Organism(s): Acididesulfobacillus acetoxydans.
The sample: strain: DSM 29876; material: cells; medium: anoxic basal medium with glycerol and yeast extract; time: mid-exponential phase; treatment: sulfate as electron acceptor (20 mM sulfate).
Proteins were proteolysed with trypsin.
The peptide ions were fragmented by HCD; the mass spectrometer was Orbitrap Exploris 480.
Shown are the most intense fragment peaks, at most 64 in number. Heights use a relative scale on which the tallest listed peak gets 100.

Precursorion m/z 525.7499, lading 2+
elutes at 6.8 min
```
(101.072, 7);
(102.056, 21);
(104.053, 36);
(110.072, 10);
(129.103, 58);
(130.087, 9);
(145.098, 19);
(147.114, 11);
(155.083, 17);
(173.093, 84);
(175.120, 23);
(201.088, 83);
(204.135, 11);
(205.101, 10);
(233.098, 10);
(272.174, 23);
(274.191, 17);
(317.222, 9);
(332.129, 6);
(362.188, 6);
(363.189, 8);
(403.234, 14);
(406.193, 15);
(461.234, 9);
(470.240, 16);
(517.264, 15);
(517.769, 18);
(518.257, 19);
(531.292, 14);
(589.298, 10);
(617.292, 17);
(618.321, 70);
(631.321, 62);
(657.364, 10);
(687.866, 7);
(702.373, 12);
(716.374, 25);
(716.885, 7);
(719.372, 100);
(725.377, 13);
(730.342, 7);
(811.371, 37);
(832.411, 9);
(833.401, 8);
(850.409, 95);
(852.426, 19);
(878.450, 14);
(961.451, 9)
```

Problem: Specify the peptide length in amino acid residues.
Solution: Its length is 9 residues.

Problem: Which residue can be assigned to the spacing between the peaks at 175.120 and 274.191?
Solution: The match is valine (V): gap 99.071, residue mass 99.068.

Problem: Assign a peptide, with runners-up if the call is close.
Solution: AEMTSQEVR
Certainty: 99%
Alternative assignments: -

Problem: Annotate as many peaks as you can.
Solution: 175.12 [y1] | 274.19 [y2] | 403.23 [y3] | 531.29 [y4] | 618.32 [y5] | 719.37 [y6] | 850.41 [y7] | 201.09 [b2] | 332.13 [b3] | 961.45 [y8-H2O] | 173.09 [a2] | 205.10 [int(MT-CO)] | 233.10 [int(MT)] | 101.07 [immonium Q] | 102.06 [immonium E] | 104.05 [immonium M]

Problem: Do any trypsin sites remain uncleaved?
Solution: No, none.

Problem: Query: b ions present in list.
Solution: b2 and b3.